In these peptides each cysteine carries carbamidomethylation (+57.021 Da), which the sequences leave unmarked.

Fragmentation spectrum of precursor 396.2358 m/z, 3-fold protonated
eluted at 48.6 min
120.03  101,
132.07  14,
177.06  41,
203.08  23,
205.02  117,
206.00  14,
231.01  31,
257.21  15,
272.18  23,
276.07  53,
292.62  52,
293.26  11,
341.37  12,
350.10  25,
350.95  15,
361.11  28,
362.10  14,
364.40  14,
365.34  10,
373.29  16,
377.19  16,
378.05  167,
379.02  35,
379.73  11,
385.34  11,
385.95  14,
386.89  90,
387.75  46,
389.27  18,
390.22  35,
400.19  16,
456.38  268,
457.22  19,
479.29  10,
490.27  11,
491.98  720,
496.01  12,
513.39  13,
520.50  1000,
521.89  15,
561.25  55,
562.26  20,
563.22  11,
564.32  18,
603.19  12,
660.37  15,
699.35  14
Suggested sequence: FGALVDALKPR
P(correct): 99%
Molecular formula: C55H91N15O14 | Mass error: -1.2 ppm | Matched intensity: 74% | Bonds covered: 6 of 10 | Residues the ladder does not order: L4-V5, A7-K9, P10-R11
Labelled peaks:
120.03  101 "immonium F",
132.07  14 "?",
177.06  41 "a2",
203.08  23 "?",
205.02  117 "b2",
206.00  14 "?",
231.01  31 "?",
257.21  15 "?",
272.18  23 "y2",
276.07  53 "b3",
292.62  52 "y5(2+)",
293.26  11 "?",
341.37  12 "?",
350.10  25 "y6(2+)",
350.95  15 "?",
361.11  28 "?",
362.10  14 "?",
364.40  14 "?",
365.34  10 "?",
373.29  16 "?",
377.19  16 "?",
378.05  167 "?",
379.02  35 "?",
379.73  11 "?",
385.34  11 "?",
385.95  14 "?",
386.89  90 "?",
387.75  46 "?",
389.27  18 "?",
390.22  35 "prec-H2O(3+)",
400.19  16 "?",
456.38  268 "y8(2+)",
457.22  19 "?",
479.29  10 "?",
490.27  11 "?",
491.98  720 "y9(2+)",
496.01  12 "?",
513.39  13 "?",
520.50  1000 "y10(2+)",
521.89  15 "?",
561.25  55 "?",
562.26  20 "?",
563.22  11 "?",
564.32  18 "?",
603.19  12 "?",
660.37  15 "?",
699.35  14 "?"

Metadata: Proteins were cut into peptides with trypsin. Peptide fragmentation: CID. Low-resolution MS/MS; allow 0.5 m/z on fragment masses.